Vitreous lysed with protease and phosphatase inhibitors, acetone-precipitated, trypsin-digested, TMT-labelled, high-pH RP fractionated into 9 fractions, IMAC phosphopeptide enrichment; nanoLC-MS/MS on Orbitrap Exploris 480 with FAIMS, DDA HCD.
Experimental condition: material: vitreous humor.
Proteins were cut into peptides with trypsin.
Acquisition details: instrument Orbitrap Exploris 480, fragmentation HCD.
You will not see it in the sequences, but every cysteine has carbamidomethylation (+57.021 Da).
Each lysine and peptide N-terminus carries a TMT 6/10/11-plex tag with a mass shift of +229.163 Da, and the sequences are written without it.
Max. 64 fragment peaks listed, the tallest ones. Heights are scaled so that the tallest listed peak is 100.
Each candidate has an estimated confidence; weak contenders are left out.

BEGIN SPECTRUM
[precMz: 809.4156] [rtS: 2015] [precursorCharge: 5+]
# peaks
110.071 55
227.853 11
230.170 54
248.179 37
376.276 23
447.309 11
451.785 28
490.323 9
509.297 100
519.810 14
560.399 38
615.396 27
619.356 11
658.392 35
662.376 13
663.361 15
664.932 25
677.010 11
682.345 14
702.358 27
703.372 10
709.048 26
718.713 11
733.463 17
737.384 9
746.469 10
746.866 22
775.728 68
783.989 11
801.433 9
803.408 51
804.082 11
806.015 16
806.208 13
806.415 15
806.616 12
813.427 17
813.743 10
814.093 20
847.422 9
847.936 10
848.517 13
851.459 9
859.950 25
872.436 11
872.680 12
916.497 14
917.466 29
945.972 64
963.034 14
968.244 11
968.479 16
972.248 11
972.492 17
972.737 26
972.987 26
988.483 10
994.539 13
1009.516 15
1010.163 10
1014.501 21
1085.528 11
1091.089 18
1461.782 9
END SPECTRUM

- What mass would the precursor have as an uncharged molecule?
  The neutral mass is 4042.042 Da, from (m/z − 1.00728) × 5.

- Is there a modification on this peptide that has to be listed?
  The answer is no.

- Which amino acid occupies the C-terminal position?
  Lysine, i.e. K.

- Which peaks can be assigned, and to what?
  376.276	y1
447.309	y2
560.399	y3
746.469	y5
451.785	y6++
509.297	y7++
682.345	y10++
746.866	y11++
803.408	y12++
859.950	y13++
917.466	y14++
945.972	y15++
1014.501	y16++
658.392	b4
615.396	b7++
664.932	b8++
733.463	b9++
783.989	b10++
848.517	b11++
619.356	b12+++
737.384	b15+++
775.728	b16+++
813.427	b17+++
1009.516	b22+++
1085.528	y17-H2O++
806.015	precursor-NH3^5
110.071	Imm-H
230.170	whole tag

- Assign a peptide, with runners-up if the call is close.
  LVTDLTKVHTECCHGDLLECADDRADLAK, probability 99%

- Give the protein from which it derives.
  Albumin (ALB, P02768), residues 258 to 286.

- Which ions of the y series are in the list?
  y1, y2, y3, y5, y6, y7, y10, y11, y12, y13, y14, y15 and y16.